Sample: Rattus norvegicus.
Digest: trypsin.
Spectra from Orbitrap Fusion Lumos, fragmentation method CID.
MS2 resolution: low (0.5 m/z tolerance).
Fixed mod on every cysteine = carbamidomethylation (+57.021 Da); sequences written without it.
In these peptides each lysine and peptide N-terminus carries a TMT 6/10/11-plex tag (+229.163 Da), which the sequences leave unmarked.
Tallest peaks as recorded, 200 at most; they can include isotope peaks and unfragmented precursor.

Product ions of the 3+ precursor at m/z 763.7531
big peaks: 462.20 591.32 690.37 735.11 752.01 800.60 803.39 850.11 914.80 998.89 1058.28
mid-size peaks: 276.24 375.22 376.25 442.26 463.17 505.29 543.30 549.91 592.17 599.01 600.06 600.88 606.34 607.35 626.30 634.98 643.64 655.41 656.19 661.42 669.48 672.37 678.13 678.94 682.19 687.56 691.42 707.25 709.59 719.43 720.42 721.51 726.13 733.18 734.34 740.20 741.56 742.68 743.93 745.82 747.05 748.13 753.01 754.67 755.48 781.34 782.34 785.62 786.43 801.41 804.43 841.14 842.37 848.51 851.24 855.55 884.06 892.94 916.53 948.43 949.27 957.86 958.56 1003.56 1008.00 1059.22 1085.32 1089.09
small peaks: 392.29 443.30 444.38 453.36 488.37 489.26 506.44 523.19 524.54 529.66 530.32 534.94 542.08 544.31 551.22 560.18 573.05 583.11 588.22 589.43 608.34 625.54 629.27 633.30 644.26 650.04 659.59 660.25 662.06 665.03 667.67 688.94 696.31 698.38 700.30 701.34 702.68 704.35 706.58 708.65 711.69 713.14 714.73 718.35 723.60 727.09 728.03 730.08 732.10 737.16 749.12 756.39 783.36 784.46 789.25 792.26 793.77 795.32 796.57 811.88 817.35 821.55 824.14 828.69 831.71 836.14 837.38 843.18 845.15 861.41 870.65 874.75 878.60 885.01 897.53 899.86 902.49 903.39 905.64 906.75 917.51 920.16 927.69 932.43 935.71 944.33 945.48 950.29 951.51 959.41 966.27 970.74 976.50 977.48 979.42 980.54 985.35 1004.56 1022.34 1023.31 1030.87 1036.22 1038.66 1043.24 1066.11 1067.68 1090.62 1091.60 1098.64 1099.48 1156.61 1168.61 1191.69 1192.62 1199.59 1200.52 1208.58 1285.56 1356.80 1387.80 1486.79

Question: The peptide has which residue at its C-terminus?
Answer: It is arginine (R).

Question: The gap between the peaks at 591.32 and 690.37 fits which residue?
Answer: A residue mass of 99.07, that of valine (V), matches the observed gap of 99.05.

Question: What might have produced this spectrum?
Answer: LVTPGSANETSSILVESVTR [confident, 99%]

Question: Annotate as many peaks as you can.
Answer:
375.22 y3
462.20 y4
591.32 y5
690.37 y6
803.39 y7
916.53 y8
1003.56 y9
1090.62 y10
1191.69 y11
442.26 b2
543.30 b3
855.55 b7
1098.64 b9
549.91 b9++
1199.59 b10
1486.79 b13
743.93 b13++
800.60 b14++
850.11 b15++
914.80 b16++
957.86 b17++
1058.28 b19++
634.98 b11-H2O++
735.11 b13-H2O++
443.30 b2 M+1
463.17 y4 M+1
544.31 b3 M+1
592.17 y5 M+1
691.42 y6 M+1
804.43 y7 M+1
917.51 y8 M+1
1004.56 y9 M+1
1091.60 y10 M+1
1099.48 b9 M+1
1192.62 y11 M+1
1200.52 b10 M+1

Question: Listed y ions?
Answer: y3, y4, y5, y6, y7, y8, y9, y10 and y11.

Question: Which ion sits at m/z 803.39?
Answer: At m/z 803.39: y7, corresponding to the last 7 residues (LVESVTR), charge 1+.